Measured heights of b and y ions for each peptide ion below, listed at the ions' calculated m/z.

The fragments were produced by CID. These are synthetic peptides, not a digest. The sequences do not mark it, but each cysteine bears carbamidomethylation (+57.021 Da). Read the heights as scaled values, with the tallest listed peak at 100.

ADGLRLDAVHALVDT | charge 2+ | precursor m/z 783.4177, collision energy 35
447.245 1 y4
518.282 2 y5
524.780 35 b10++
560.299 96 b11++
616.841 64 b12++
626.362 2 b6
655.341 11 y6
666.375 83 b13++
690.386 31 y13++
723.889 100 b14++
741.389 9 b7
754.409 2 y7
812.426 4 b8
825.446 3 y8
911.495 31 b9
1048.553 16 b10
1119.591 9 b11
1232.675 2 b12

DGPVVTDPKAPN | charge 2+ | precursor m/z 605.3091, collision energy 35
230.114 22 y2
270.108 6 b3
301.151 9 y3
321.166 2 y6++
369.177 26 b4
371.690 6 y7++
421.224 3 y8++
429.246 12 y4
455.237 6 b9++
468.245 75 b5
470.759 11 y9++
490.756 13 b10++
519.285 39 y10++
526.298 85 y5
539.282 8 b11++
547.796 47 y11++
569.293 22 b6
641.325 31 y6
684.320 38 b7
742.373 100 y7
781.373 7 b8
841.441 38 y8
909.468 5 b9
940.510 2 y9
980.505 28 b10

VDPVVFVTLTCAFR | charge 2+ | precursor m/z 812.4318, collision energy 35
312.155 3 b3
322.187 9 y2
393.224 12 y3
411.224 5 b4
434.721 3 y7++
510.292 21 b5
553.255 28 y4
557.789 4 y9++
654.303 41 y5
656.858 9 y11++
657.361 23 b6
705.384 100 y12++
756.429 43 b7
762.898 16 y13++
767.387 35 y6
857.477 19 b8
868.435 47 y7
967.503 26 y8
970.561 32 b9
1071.609 24 b10
1114.571 60 y9
1213.640 21 y10
1231.639 7 b11
1302.676 7 b12
1449.745 12 b13

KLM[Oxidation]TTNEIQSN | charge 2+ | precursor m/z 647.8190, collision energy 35
220.093 17 y2
242.186 5 b2
348.151 42 y3
353.184 3 b6++
389.222 15 b3
461.235 20 y4
474.247 14 b8++
490.269 1 b4
538.276 24 b9++
581.792 67 b10++
590.278 14 y5
591.317 19 b5
704.321 12 y6
705.360 10 b6
805.369 6 y7
834.403 28 b7
906.416 19 y8
947.487 76 b8
1053.452 5 y9
1075.545 100 b9
1162.577 16 b10